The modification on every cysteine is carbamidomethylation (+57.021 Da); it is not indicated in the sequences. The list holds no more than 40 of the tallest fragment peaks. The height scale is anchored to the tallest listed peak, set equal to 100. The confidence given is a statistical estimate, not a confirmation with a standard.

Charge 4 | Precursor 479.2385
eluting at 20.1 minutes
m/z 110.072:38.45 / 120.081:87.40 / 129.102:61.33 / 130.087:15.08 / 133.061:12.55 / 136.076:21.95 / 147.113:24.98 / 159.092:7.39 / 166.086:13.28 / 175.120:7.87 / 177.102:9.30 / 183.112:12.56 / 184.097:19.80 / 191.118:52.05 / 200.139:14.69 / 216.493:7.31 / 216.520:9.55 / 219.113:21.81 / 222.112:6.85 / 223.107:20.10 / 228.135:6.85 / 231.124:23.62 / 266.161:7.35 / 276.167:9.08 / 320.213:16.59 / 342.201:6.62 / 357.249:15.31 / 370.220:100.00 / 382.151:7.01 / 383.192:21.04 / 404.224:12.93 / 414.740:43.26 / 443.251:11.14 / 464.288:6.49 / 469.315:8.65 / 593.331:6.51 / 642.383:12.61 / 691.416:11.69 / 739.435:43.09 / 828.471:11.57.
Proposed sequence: not identified

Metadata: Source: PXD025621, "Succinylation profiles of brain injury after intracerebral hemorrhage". The origin of the sample is Mus musculus. The sample: strain: C57BL/6; material: brain tissue; treatment: sham (saline injection); time: 3 days after surgery; extract: succinyllysine-enriched peptides. The protease here was trypsin. Instrument and fragmentation method: Q Exactive HF, HCD.